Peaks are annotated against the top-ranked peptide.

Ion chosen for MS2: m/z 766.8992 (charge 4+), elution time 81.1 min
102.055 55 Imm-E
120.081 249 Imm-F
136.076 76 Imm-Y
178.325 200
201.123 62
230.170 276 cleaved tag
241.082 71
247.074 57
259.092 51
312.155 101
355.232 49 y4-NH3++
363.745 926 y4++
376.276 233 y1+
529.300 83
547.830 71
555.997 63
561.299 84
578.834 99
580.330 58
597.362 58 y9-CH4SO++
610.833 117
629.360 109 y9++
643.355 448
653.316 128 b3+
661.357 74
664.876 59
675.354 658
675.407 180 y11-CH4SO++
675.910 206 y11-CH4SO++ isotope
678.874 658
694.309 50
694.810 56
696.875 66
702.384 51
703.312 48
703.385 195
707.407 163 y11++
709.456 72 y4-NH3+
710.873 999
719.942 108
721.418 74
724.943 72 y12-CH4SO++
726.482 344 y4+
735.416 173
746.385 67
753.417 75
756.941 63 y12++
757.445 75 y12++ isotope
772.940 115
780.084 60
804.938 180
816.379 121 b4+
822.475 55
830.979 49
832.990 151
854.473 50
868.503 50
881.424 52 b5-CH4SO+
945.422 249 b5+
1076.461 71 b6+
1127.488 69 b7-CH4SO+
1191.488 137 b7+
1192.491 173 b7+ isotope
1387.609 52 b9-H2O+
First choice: [TMT6plex]-FM[Oxidation]EYEMDLTFVGVVGM[Oxidation]LDPPRK[TMT6plex]
Confidence: fairly high, 90%
Other contenders: none found
Modified residues: a TMT 6/10/11-plex tag on the N-terminus, oxidation on M2, oxidation on M16 and a TMT 6/10/11-plex tag on K22
Elemental formula: C133[13C]8H220N28[15N]2O39S3
Calculated monoisotopic mass: 3063.5525 Da
Precursor error: +4.9 ppm
Share of listed intensity explained: 43%
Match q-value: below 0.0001
Protein: Sarcoplasmic/endoplasmic reticulum calcium ATPase 1 (Atp2a1, Q8R429)
Protein positions: 584-605

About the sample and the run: The origin of the sample is Mus musculus. Digest: trypsin. Acquired on Orbitrap Fusion Lumos.